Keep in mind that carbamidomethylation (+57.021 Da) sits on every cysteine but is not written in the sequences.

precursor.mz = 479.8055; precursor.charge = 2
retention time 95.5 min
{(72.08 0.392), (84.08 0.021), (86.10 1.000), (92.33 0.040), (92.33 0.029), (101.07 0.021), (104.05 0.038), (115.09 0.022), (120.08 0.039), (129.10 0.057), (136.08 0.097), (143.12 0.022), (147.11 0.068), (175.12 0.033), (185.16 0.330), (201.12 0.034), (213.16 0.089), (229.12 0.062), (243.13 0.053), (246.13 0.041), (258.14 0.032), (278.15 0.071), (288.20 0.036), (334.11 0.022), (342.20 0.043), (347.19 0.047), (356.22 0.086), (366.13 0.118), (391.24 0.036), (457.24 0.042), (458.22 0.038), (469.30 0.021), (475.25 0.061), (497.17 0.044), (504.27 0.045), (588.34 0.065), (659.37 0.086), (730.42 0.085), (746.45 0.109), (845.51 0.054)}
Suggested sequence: IVEILLMK (confidence 99%)
PTMs: none
Molecular formula: C45H83N9O11S
Precursor error: +3.3 ppm
Matched intensity: 69%
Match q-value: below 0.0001
Stretches of unproven order: I1-V2
Fragment ions:
{(72.08 0.392) "immonium V", (84.08 0.021) "immonium K-NH3", (86.10 1.000) "immonium L/I", (92.33 0.040) "n/a", (92.33 0.029) "n/a", (101.07 0.021) "n/a", (104.05 0.038) "immonium M", (115.09 0.022) "n/a", (120.08 0.039) "n/a", (129.10 0.057) "y1-H2O", (136.08 0.097) "n/a", (143.12 0.022) "n/a", (147.11 0.068) "y1", (175.12 0.033) "n/a", (185.16 0.330) "a2", (201.12 0.034) "VE-CO internal", (213.16 0.089) "b2", (229.12 0.062) "VE internal", (243.13 0.053) "EI internal", (246.13 0.041) "n/a", (258.14 0.032) "n/a", (278.15 0.071) "y2", (288.20 0.036) "n/a", (334.11 0.022) "n/a", (342.20 0.043) "b3", (347.19 0.047) "n/a", (356.22 0.086) "EIL internal", (366.13 0.118) "n/a", (391.24 0.036) "y3", (457.24 0.042) "n/a", (458.22 0.038) "n/a", (469.30 0.021) "EILL internal", (475.25 0.061) "n/a", (497.17 0.044) "n/a", (504.27 0.045) "n/a", (588.34 0.065) "n/a", (659.37 0.086) "n/a", (730.42 0.085) "n/a", (746.45 0.109) "y6", (845.51 0.054) "n/a"}

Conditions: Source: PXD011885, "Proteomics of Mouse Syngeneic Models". Source organism: Mus musculus. Recorded for this sample: strain: LLCsr; tumor type: lung cancer; extract: membrane-enriched fraction. Cleavage enzyme: trypsin. Instrument = Q Exactive; fragmentation = HCD.